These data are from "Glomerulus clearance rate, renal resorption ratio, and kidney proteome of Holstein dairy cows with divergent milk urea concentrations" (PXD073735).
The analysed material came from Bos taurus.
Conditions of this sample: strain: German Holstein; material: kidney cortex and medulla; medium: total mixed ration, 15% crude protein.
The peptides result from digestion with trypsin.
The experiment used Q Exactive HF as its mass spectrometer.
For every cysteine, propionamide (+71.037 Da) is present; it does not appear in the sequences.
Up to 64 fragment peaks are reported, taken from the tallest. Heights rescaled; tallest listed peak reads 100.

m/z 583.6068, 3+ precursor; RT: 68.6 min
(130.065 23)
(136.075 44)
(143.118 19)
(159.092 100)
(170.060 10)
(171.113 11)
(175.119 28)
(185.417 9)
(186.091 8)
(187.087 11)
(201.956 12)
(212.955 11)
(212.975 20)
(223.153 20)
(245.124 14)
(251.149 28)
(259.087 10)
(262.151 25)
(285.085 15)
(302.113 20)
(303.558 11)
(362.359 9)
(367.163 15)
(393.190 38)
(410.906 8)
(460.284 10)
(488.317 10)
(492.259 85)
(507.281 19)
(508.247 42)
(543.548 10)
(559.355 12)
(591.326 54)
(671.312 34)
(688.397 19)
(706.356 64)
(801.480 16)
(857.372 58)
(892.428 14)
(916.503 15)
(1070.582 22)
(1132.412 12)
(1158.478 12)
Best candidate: HLEGAYADWDVVMSR
Reliability: 99%
Other possibilities: n/a
PTMs: none
Molecular formula: C77H113N21O24S
Calculated monoisotopic mass: 1747.7988 Da
Protein match: gamma-butyrobetaine dioxygenase (BBOX1, F1N4U6)
Measured neutral mass: 1747.799 Da
Order taken from the database: H1-L2, E3-A5, A7-D8
Peak identities:
  136.075 immonium Y
  159.092 immonium W
  175.119 y1
  223.153 a2
  245.124 y2-NH3
  251.149 b2
  262.151 y2
  302.113 internal DW
  393.190 y3
  492.259 y4
  508.247 b5
  591.326 y5
  671.312 b6
  706.356 y6
  857.372 b8
  892.428 y7
  1158.478 b10